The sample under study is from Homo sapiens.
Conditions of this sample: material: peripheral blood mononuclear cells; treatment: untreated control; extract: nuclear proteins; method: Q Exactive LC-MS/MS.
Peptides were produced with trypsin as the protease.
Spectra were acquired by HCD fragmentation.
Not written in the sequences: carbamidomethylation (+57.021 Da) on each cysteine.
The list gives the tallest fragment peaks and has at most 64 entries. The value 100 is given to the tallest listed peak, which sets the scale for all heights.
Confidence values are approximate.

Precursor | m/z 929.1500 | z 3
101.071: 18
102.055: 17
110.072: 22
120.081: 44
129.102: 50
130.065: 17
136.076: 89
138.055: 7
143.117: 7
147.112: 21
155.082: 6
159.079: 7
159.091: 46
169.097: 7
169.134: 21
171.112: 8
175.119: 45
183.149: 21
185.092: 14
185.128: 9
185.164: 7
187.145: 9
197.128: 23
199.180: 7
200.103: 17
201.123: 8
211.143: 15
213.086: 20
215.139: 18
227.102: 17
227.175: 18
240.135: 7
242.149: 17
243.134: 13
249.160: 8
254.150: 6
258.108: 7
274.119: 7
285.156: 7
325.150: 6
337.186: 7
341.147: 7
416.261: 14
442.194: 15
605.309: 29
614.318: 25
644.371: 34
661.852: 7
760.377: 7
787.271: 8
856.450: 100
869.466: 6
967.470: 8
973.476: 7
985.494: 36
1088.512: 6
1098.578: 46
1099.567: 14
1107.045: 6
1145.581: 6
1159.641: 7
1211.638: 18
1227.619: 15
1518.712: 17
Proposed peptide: LLEERVEGAETLAYLIEPDVELQR [strong, 90%]
Mods: none
Formula: C123H201N31O42
Calculated monoisotopic mass: 2784.4545 Da
Precursor error: -9.5 ppm
Explained intensity: 56%
Bonds covered: 9 of 23
Taxon: Homo sapiens
Neutral mass: 2784.428 Da
Residues whose order the peaks leave open: E3-E7, G8-T11, L12-L15, P18-D19, V20-E21, L22-Q23
Matched peaks: 101.071 -> immonium Q, 102.055 -> immonium E, 136.076 -> immonium Y, 175.119 -> y1, 185.092 -> PD-CO internal, 185.128 -> LA internal, 187.145 -> TL-CO internal, 197.128 -> TL-H2O internal, 199.180 -> a2, 213.086 -> PD internal, 215.139 -> TL internal, 227.102 -> EP internal, 227.175 -> b2, 242.149 -> LQ internal, 243.134 -> LE internal, 258.108 -> EGA internal, 416.261 -> y3, 605.309 -> b11-H2O++, 614.318 -> b11++, 644.371 -> y5, 661.852 -> b12-H2O++, 856.450 -> y7, 869.466 -> b7, 985.494 -> y8, 1098.578 -> y9, 1227.619 -> b11